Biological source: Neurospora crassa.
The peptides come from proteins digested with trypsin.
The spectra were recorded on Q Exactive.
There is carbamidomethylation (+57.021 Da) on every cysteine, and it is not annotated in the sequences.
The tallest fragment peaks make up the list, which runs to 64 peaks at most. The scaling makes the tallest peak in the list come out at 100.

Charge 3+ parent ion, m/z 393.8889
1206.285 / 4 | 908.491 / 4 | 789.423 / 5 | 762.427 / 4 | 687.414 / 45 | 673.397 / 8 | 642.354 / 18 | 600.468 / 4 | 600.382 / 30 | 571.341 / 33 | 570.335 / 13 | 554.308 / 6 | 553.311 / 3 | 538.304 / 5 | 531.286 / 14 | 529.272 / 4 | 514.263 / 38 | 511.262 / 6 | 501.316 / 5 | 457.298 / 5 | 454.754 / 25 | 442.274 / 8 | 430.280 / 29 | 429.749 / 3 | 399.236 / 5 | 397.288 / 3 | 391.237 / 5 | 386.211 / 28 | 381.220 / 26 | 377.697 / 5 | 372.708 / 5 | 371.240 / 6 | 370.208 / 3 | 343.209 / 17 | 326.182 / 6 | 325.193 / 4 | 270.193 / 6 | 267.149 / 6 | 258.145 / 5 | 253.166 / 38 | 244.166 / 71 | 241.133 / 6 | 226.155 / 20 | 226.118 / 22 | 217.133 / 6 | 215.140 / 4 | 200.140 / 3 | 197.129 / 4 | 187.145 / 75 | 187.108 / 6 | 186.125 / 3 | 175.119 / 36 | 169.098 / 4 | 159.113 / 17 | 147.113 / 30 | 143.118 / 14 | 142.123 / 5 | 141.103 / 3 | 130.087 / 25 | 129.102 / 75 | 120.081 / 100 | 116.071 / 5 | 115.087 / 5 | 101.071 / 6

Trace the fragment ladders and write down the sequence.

The precursor ion at m/z 393.8889 carries charge 3+, so its neutral mass is 1178.645 Da.

y series, read from the C-terminus, beginning at water plus a proton (19.018):
y1 147.113: +128.095 = K
y2 244.166: +97.053 = P
y3 391.237: +147.071 = F
y4 538.304: +147.067 = F
Subtract the last y ion from the whole peptide (MH+): 641.35 = a gap, not read here

Beginning at a proton (1.007), read the b ions from the N-terminus:
b2 270.193: +269.186 = a gap that may be L/I + R (this step gives no order)
b3 399.236: +129.043 = E
b4 514.263: +115.027 = D
b5 642.354: +128.091 = K
b6 789.423: +147.069 = F
Whole peptide (MH+, less water) minus the last b ion: 372.22 = a gap, not read here

These steps get as far as (269.186 Da)EDKFFPK, leaving the gaps open.

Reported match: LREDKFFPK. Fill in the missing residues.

269.186 Da is LR, whose residues add up to 269.185.
The peptide's calculated mass is 1178.645 Da.

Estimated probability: 0.99
Fragment matches: immonium F 120.081, y1-H2O 129.102, y1-NH3 130.087, y1 147.113, y2-H2O 226.155, y2 244.166, b2-NH3 253.166, b2 270.193, y5-NH3++ 325.193, a3 371.240, b6-H2O++ 386.211, y3 391.237, b3 399.236, b4 514.263, REDK internal 529.272, y4 538.304, b5 642.354, b6 789.423